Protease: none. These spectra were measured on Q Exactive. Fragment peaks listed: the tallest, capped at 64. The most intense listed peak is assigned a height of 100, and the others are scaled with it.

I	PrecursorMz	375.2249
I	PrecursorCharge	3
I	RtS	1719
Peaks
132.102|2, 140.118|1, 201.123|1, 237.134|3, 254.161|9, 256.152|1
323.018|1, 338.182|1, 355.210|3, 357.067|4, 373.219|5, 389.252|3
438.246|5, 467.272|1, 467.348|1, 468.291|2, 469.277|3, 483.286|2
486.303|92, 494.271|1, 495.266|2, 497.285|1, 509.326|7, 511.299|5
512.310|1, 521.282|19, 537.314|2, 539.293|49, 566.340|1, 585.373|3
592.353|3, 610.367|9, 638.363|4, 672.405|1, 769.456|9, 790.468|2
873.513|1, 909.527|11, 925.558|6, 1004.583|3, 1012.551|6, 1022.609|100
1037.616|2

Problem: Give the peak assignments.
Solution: 132.102 y1, 254.161 int PR, 338.182 b3-NH3, 355.210 b3, 389.252 y3, 438.246 int PRPS, 468.291 y4-H2O, 469.277 y4-NH3, 486.303 y4, 511.299 a5, 521.282 b5-H2O, 537.314 int PRPSV, 539.293 b5, 585.373 y5, 610.367 a6, 638.363 b6, 672.405 y6, 769.456 y7, 873.513 b8-H2O, 925.558 y8, 1022.609 y9

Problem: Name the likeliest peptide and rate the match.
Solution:
#1 TPRPSVPRTL (near certain, 99%)

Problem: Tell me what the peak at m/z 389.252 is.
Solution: m/z 389.252, ion y3, the last 3 residues (RTL), charge 1+.

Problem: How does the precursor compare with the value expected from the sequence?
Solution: Taking 375.2243 as the calculated m/z, the error equals +1.7 ppm.